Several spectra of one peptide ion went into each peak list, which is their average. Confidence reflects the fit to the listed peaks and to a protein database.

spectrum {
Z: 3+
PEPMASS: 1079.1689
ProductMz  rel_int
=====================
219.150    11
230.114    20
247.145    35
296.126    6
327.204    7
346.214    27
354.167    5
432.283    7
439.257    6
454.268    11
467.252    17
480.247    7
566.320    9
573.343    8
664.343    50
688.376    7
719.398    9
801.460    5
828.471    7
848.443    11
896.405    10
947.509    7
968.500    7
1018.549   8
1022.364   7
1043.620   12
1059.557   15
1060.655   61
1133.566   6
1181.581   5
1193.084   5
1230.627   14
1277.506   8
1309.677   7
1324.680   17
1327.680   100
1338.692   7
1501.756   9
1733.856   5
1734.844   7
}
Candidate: FVINPGT(+42.01)PNAEC(+57.02)GVSYC(+57.02)PPDAVEATDTALK (prob. 90%)
Formula: C140H215N35O49S2; Calculated mass: 3234.4849 Da; Protein's organism: Escherichia coli
Ion assignments: 219.150 a2, 247.145 b2, 327.204 VIN internal, 432.283 y4, 480.247 PPDAV internal, 664.343 y13²⁺, 719.398 y7, 848.443 y8, 947.509 y9, 1018.549 y10, 1133.566 y11, 1230.627 y12, 1309.677 y13-H2O, 1327.680 y13

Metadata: In terms of species, the sample is from Escherichia coli. Tandem mass spectra were obtained by HCD.